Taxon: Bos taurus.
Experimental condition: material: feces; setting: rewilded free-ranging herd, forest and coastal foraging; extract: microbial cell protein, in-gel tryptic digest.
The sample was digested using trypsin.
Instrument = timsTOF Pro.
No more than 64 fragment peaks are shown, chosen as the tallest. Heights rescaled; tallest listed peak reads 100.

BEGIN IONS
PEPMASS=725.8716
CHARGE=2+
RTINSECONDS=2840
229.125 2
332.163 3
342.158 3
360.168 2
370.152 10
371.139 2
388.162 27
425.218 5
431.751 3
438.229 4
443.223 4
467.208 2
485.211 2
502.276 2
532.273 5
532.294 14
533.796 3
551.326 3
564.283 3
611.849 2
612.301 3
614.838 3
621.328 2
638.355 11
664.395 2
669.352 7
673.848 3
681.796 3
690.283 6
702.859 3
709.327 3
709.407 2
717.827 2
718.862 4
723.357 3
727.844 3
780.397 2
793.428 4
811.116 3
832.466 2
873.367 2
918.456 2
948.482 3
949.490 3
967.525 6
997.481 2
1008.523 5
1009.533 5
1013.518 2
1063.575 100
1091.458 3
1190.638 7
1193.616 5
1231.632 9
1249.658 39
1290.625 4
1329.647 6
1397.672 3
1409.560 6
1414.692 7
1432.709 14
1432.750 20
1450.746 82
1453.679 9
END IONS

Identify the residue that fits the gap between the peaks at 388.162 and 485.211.
gap=97.049; residue=proline (P); residue mass=97.053

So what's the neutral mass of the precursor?
1449.729 Da [(m/z − 1.00728) × 2].

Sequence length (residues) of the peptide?
The peptide is 12 residues long.

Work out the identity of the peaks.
{"438.229": "y3 +QYK", "551.326": "y4 +L", "638.355": "y5 +S", "1063.575": "y9", "532.294": "y9++", "1249.658": "y10 +W", "388.162": "b3 +NSW", "485.211": "b4 +P", "1013.518": "b9", "621.328": "y5-NH3", "949.490": "y8-NH3", "1231.632": "y10-H2O", "370.152": "b3-H2O", "371.139": "b3-NH3", "467.208": "b4-H2O", "360.168": "a3"}

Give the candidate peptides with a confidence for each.
NSWPSQISLQYK (confidence 0.99)

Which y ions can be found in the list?
y3, y4, y5, y9 and y10.

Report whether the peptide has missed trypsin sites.
No, none.

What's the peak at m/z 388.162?
It is b3 at m/z 388.162: the first 3 residues (NSW), charge 1+.

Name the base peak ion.
Peak m/z 1063.575 -> y9: the last 9 residues (PSQISLQYK), charge 1+.